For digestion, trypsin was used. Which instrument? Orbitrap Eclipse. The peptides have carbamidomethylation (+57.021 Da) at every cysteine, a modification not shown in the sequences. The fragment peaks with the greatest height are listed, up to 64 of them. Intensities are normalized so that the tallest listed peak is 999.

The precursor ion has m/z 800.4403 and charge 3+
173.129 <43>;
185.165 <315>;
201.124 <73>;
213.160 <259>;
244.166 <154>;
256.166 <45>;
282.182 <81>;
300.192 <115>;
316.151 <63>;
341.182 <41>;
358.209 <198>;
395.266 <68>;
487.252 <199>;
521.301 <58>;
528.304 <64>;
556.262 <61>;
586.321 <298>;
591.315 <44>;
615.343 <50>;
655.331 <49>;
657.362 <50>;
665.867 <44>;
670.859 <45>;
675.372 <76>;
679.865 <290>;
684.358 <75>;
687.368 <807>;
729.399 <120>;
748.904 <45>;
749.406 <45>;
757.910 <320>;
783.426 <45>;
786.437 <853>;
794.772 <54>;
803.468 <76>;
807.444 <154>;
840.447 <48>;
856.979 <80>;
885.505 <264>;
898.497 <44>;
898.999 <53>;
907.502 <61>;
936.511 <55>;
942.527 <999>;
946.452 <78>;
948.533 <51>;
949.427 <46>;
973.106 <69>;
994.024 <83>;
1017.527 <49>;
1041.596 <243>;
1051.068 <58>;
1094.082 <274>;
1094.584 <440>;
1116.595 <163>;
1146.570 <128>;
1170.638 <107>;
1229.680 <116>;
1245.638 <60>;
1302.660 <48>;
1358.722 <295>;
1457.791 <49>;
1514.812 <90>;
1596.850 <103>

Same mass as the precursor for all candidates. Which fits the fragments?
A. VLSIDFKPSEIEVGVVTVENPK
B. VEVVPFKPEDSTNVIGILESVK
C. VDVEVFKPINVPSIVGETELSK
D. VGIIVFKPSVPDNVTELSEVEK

A fits best. Compare the matched b and y ions: 32 for A, 0 for B, 0 for C and 1 for D.

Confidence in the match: very high, 99%
Marked peaks: 173.129 = int(LS-CO) | 185.165 = a2+ | 201.124 = int(LS) | 213.160 = b2+ | 244.166 = y2+ | 256.166 = int(VGV) | 282.182 = b3-H2O+ | 300.192 = b3+ | 316.151 = int(SID) | 341.182 = y3-NH3+ | 358.209 = y3+ | 395.266 = b4-H2O+ | 487.252 = y4+ | 521.301 = y10++ | 528.304 = b5+ | 556.262 = int(PSEIE) | 586.321 = y5+ | 615.343 = b11++ | 655.331 = int(PSEIEV) | 657.362 = b6-H2O+ | 670.859 = b12-H2O++ | 675.372 = b6+ | 679.865 = b12++ | 687.368 = y6+ | 729.399 = b13++ | 748.904 = b14-H2O++ | 749.406 = b14-H2O++ isotope | 757.910 = b14++ | 786.437 = y7+ | 794.772 = parent-NH3+++ | 803.468 = b7+ | 807.444 = b15++ | 856.979 = b16++ | 885.505 = y8+ | 898.497 = b17-H2O++ | 898.999 = b17-H2O++ isotope | 907.502 = b17++ | 936.511 = y17++ | 942.527 = y9+ | 994.024 = y18++ | 1041.596 = y10+ | 1094.082 = y20++ | 1094.584 = y20++ isotope | 1116.595 = b10+ | 1170.638 = y11+ | 1229.680 = b11+ | 1358.722 = b12+ | 1457.791 = b13+ | 1514.812 = b14+ | 1596.850 = y15+